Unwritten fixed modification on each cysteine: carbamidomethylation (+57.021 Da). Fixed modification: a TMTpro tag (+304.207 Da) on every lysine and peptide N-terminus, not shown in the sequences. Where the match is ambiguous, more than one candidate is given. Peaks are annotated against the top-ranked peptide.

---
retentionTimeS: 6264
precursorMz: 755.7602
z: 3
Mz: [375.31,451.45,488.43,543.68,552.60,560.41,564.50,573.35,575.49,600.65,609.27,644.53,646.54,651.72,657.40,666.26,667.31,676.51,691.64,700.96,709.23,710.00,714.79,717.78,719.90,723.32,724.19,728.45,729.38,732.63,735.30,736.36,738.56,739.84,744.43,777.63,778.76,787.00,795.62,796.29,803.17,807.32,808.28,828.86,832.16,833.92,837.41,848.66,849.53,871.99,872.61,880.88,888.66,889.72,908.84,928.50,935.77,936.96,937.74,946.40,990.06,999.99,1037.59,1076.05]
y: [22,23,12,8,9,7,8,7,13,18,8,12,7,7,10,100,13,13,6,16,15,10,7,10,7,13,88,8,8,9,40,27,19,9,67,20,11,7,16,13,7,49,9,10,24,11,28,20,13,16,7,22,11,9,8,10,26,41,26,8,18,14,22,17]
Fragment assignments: 375.31 [y(3) +SLR]; 488.43 [y(4) +L]; 575.49 [y(5) +S]; 676.51 [y(6) +T]; 777.63 [y(7) +T]; 848.66 [y(8) +A]; 935.77 [y(9) +S]; 646.54 [b(3) +EVL]; 888.66 [b(5) +LE]; 666.26 [b(9)²⁺]; 795.62 [b(12)²⁺ +SAT]; 946.40 [b(15)²⁺ +TSL]; 936.96 [b(15)-H2O²⁺]; 778.76 [y(7)+i]; 849.53 [y(8)+i]
Shortlist:
1. EVLLENTNLSATTSLSLR	0.90
Mods: only the fixed ones
Share of listed intensity explained: 29%
Bond coverage: 9 of 17
Order taken from the database: E1-L3, L4-E5, N6-L9, S16-R18

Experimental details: Sample from Homo sapiens. Conditions of this sample: strain: Ramos; material: cells. The peptides come from proteins digested with trypsin. Frag. method: CID. Fragment tolerance: 0.5 m/z.